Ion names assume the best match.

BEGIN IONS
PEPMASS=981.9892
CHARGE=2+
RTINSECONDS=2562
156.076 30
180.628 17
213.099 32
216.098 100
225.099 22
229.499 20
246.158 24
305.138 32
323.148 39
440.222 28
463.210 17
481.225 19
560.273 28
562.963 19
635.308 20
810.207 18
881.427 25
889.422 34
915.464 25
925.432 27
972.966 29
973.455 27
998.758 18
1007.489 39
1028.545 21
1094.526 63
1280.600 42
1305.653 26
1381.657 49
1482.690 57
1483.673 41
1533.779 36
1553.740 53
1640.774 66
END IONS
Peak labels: 156.076 is y1, 213.099 is y2, 216.098 is b2, 440.222 is y4, 915.464 is y8, 972.966 is precursor-H2O++, 973.455 is precursor-NH3++, 1028.545 is y9, 1305.653 is y11, 1533.779 is y13
Best hit: TNVDDINYLNTFLNIGH [99%]
Calculated monoisotopic mass: 1961.9483 Da | Error: +7.9 ppm | Explained intensity: 31% | Bond coverage: 8 of 16 | Measured neutral mass: 1961.964 Da | Specificity: one end was not made by the enzyme | Residues whose order the peaks leave open: T1-N2, V3-D4, D5-I6, N7-Y8, N10-L13, N14-I15

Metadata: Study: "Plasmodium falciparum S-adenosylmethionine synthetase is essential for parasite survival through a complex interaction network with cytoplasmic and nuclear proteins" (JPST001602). Conditions of this sample: organism: Plasmodium falciparum; strain: NF54; extract: streptavidin pull-down of biotinylated proteins; method: nanoLC-MS/MS Orbitrap Exploris 480 DDA positive mode. Enzyme used for proteolysis: trypsin. These are HCD spectra.